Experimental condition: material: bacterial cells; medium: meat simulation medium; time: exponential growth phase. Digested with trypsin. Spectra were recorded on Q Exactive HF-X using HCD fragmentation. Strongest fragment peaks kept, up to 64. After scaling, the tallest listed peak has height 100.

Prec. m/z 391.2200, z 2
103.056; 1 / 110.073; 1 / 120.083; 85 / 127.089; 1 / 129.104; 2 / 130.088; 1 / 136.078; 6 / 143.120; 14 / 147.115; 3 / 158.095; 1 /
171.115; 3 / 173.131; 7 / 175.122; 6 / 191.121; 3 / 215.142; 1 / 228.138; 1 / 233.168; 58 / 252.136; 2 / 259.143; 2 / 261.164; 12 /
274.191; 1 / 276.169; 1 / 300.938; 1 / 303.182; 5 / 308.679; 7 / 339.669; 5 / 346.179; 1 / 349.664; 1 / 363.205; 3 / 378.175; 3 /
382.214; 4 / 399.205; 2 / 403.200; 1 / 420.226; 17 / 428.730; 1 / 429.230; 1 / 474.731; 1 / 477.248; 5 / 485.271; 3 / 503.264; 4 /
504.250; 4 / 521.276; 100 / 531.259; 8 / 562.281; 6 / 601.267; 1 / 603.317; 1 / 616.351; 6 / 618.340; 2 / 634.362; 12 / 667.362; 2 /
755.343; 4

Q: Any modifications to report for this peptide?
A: No modification to report.

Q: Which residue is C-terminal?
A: Arginine, symbol R.

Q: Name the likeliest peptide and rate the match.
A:
#1 FLTGSTR | very strong

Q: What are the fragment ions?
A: 120.083: immonium F, 158.095: y1-17, 175.122: y1, 215.142: int(LT), 233.168: a2, 252.136: y5-18^2+, 259.143: y2-17, 261.164: b2, 276.169: y2, 308.679: y6-18^2+, 346.179: y3-17, 363.205: y3, 382.214: precursor-18^2+, 403.200: y4-17, 420.226: y4, 503.264: y5-18, 504.250: y5-17, 521.276: y5, 616.351: y6-18, 634.362: y6

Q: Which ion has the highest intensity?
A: m/z 521.276 represents y5, namely the last 5 residues (TGSTR), charge 1+.

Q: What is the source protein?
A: Large ribosomal subunit protein bL31B (rpmE2, A0A1D2LJ72, Brochothrix thermosphacta), residues 23 to 29.